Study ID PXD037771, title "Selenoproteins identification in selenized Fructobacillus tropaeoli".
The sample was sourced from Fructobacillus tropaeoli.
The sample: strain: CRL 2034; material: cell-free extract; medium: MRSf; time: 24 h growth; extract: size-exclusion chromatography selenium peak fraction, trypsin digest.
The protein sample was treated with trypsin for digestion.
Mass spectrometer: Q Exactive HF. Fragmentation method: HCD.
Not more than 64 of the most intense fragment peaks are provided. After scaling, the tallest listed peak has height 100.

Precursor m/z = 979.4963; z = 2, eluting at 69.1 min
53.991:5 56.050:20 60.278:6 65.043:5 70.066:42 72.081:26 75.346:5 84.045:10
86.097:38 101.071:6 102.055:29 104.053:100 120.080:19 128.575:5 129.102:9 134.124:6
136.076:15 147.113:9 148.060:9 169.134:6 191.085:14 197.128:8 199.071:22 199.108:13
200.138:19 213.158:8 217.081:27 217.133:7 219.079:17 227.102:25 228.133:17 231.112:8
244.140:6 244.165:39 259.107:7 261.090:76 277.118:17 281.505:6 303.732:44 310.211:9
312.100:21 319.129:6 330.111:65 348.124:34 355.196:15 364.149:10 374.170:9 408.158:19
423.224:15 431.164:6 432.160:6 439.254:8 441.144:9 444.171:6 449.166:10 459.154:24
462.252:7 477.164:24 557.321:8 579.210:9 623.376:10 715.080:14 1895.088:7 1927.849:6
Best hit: ESMEFPEPVIELAIEPK
Confidence: 80%
Next best: nothing close
Peak labels:
* 147.113 = y1
* 244.165 = y2
* 557.321 = y5
* 217.081 = b2
* 348.124 = b3
* 477.164 = b4
* 129.102 = y1-H2O
* 355.196 = y3-H2O
* 199.071 = b2-H2O
* 330.111 = b3-H2O
* 459.154 = b4-H2O
* 102.055 = a1
* 449.166 = a4
* 169.134 = PV-CO internal
* 191.085 = SM-CO internal
* 197.128 = PV internal
* 199.108 = PE-CO internal
* 213.158 = VI internal
* 219.079 = SM internal
* 227.102 = PE internal
* 259.107 = EF-H2O internal
* 261.090 = ME internal
* 277.118 = EF internal
* 310.211 = PVI internal
* 374.170 = EFP internal
* 408.158 = MEF internal
* 423.224 = PEPV internal
* 439.254 = EPVI internal
* 623.376 = PVIELA internal
* 70.066 = immonium P
* 72.081 = immonium V
* 84.045 = immonium E-H2O
* 86.097 = immonium L/I
* 104.053 = immonium M
* 120.080 = immonium F